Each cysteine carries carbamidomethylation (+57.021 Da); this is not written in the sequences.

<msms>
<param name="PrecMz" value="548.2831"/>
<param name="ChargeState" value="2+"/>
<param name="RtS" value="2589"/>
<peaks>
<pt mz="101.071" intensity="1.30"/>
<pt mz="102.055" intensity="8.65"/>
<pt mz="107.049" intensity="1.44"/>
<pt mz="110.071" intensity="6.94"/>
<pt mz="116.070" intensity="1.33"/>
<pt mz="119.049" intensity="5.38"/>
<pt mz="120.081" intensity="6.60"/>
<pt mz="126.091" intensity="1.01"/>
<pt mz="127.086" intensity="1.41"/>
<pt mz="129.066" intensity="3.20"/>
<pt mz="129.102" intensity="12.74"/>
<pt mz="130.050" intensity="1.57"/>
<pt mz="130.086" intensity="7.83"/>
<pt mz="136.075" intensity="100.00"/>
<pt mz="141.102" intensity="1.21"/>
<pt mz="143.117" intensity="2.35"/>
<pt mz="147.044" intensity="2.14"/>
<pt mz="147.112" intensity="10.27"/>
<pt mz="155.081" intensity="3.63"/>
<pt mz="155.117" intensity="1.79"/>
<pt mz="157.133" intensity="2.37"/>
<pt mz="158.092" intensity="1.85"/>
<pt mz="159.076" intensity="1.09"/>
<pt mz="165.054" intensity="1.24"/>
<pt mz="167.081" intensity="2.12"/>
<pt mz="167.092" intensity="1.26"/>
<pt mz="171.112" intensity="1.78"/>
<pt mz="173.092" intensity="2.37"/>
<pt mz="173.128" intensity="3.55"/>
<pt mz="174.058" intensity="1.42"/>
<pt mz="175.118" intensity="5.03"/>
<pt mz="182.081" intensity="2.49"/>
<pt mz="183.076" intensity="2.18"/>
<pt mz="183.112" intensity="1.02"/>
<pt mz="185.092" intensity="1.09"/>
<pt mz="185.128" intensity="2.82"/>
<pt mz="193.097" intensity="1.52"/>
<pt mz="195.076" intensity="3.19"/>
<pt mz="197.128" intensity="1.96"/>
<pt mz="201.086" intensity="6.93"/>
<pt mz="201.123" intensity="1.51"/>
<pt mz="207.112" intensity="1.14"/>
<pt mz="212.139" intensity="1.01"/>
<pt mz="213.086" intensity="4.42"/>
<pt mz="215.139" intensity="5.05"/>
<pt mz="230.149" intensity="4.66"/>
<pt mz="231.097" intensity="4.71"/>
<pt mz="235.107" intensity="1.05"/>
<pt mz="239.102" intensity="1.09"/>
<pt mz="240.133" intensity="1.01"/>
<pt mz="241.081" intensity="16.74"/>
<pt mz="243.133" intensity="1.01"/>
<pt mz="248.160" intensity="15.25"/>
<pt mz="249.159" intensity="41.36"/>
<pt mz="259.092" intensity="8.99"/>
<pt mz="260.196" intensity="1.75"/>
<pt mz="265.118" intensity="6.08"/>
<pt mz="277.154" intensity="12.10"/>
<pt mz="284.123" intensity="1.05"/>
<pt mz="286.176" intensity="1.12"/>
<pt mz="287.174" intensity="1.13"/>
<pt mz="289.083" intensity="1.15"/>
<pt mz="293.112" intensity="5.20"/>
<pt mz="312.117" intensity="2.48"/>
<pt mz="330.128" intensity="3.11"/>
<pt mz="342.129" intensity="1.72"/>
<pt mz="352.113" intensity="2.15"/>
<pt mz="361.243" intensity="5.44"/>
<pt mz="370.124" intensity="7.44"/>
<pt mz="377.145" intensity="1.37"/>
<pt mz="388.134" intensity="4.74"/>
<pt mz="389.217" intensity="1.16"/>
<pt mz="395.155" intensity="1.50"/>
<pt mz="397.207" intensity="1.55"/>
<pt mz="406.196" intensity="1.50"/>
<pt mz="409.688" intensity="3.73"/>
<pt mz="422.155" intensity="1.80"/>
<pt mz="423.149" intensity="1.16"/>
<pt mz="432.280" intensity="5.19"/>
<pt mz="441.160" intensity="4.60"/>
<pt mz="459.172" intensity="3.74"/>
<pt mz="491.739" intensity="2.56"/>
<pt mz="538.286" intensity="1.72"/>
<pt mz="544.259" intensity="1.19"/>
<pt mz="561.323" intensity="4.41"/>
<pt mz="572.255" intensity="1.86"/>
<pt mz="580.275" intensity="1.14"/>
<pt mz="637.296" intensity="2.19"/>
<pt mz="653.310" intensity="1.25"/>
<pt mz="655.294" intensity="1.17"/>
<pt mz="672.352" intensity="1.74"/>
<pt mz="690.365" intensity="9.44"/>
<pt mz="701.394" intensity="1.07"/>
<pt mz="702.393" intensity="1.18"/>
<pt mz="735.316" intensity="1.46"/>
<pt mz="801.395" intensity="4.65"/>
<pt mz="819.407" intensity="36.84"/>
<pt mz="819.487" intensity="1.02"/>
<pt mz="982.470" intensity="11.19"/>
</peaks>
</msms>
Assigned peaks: 102.055 -> immonium E, 129.102 -> y1-H2O, 130.086 -> y1-NH3, 136.075 -> immonium Y, 147.112 -> y1, 157.133 -> internal AI-CO, 173.092 -> internal EA-CO, 183.076 -> internal EA-H2O, 185.128 -> internal AI, 197.128 -> internal IT-H2O, 201.086 -> internal EA, 215.139 -> internal IT, 230.149 -> y2-H2O, 231.097 -> internal EE-CO, 241.081 -> internal EE-H2O, 248.160 -> y2, 249.159 -> a2, 259.092 -> internal EE, 265.118 -> internal YE-CO, 277.154 -> b2, 286.176 -> internal AIT, 293.112 -> internal YE, 312.117 -> internal EEA-H2O, 330.128 -> internal EEA, 361.243 -> y3, 370.124 -> internal EEE-H2O, 388.134 -> internal EEE, 406.196 -> b3, 422.155 -> internal YEE, 432.280 -> y4, 459.172 -> internal EEEA, 491.739 -> y8²⁺, 561.323 -> y5, 672.352 -> y6-H2O, 690.365 -> y6, 735.316 -> b6, 801.395 -> y7-H2O, 819.407 -> y7, 982.470 -> y8
Shortlist:
#1 LYEEEAITK (0.99)
Modified residues: none | Chemical formula: C49H78N10O18 | Calculated monoisotopic mass: 1094.5496 Da | Explained intensity: 76% | Bonds covered: 8 of 8 | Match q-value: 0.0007 | Organism: Brugia malayi | Neutral mass: 1094.552 Da

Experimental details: The sample is from Brugia malayi. The study maps N-linked glycosylation sites across the proteome of the filarial parasite Brugia malayi at three host stages: adult female worms, adult male worms and microfilariae. Tryptic peptides were deglycosylated with PNGase F in 18O water, either without enrichment (total) or after Fbs1-GYR enrichment of N-glycopeptides. Each stage sample was a pooled lysate analysed in technical triplicate. The protease here was trypsin. Instrument: Q Exactive (fragmentation by HCD).